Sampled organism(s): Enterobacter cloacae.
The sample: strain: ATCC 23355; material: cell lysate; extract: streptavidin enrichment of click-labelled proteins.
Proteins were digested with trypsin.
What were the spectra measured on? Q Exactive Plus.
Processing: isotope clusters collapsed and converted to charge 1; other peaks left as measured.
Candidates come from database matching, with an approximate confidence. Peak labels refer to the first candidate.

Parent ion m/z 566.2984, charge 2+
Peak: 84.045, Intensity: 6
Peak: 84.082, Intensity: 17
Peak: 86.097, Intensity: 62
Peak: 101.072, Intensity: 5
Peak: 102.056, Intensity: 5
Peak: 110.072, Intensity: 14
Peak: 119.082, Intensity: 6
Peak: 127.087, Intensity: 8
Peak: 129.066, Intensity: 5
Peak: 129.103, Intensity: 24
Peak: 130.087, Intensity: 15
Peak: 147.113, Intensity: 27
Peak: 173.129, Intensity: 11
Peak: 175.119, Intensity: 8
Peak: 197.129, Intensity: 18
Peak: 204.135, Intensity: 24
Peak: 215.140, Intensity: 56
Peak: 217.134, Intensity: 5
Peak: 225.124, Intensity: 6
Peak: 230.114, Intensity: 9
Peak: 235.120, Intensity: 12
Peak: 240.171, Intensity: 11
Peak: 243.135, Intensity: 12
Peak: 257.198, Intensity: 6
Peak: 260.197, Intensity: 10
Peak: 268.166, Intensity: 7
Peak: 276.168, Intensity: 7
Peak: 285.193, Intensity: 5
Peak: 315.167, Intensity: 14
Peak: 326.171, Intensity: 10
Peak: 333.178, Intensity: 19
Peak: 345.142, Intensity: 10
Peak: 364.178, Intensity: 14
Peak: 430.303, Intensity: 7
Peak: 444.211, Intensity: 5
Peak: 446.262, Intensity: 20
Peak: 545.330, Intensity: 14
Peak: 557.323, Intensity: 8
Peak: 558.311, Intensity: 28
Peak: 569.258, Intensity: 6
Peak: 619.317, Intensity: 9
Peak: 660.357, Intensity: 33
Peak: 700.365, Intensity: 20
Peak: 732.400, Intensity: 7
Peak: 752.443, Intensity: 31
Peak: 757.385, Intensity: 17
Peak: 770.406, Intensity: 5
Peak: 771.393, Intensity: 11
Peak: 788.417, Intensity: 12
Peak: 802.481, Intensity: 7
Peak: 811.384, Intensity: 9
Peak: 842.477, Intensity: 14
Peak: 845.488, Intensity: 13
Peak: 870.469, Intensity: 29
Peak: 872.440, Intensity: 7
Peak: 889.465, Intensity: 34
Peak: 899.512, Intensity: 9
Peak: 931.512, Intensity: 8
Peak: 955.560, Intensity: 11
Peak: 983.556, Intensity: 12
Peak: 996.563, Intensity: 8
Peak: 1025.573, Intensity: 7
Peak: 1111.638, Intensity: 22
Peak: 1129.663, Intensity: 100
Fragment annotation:
147.113  y1
204.135  y2
333.178  y3
446.262  y4
545.330  y5
660.357  y6
788.417  y7
889.465  y8
243.135  b2
129.103  y1-H2O
130.087  y1-NH3
315.167  y3-H2O
770.406  y7-H2O
771.393  y7-NH3
872.440  y8-NH3
225.124  b2-H2O
326.171  b3-H2O
569.258  b5-H2O
102.056  a1
215.140  a2
345.142  internal TQD
444.211  internal TQDV
84.045  E-H2O immonium
84.082  K-NH3 immonium
86.097  L/I immonium
101.072  Q immonium
Sequence: EITQDVIEGK (99%)
Modified residues: none
Elemental formula: C48H82N12O19
Calculated mass: 1130.5819 Da
Backbone bonds with an ion: 8 of 9
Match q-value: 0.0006
Protein match: 6-phospho-beta-glucosidase BglA (bglA, A0A7H8UGE5)
Location: 48-57
Neutral mass: 1130.582 Da
Residues whose order the peaks leave open: E1-I2